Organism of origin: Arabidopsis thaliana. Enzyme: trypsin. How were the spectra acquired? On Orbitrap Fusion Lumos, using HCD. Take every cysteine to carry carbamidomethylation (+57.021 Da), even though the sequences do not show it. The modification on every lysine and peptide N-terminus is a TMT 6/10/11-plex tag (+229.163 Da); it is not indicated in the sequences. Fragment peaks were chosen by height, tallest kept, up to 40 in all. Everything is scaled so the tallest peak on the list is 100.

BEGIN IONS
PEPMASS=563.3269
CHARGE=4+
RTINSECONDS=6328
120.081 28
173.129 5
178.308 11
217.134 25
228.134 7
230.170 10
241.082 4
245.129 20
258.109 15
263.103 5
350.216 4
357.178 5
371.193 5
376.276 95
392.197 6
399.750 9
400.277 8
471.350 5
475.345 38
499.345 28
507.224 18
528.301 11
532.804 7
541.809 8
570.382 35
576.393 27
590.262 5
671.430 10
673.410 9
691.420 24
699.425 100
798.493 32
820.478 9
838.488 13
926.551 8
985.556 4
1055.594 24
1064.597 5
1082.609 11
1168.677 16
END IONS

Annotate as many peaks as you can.
y_1 = 376.276; y_2 = 475.345; y_3 = 576.393; y_4 = 691.420; y_5 = 838.488; y_6 = 985.556; y_7 = 1082.609; y_7++ = 541.809; b_2 = 400.277; b_3 = 499.345; b_4 = 570.382; b_5 = 699.425; b_6 = 798.493; b_7 = 926.551; b_8 = 1055.594; b_9 = 1168.677; y_4-H2O = 673.410; y_5-H2O = 820.478; y_7-H2O = 1064.597; y_7-H2O++ = 532.804; a_3 = 471.350; a_5 = 671.430; int. PF-CO = 217.134; int. VQ = 228.134; int. PF = 245.129; int. QE = 258.109; int. FD = 263.103; int. EVQ = 357.178; int. QEL = 371.193; int. PFF = 392.197; int. PFFD = 507.224; immonium F = 120.081; intact tag = 230.170

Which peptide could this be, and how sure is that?
LGVAEVQELPFFDTVK
Probability: 0.99

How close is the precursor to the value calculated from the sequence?
The calculated m/z is 563.3251, so the error is +3.2 ppm.

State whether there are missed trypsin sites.
No, none.

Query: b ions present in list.
b2, b3, b4, b5, b6, b7, b8 and b9.

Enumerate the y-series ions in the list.
y1, y2, y3, y4, y5, y6 and y7.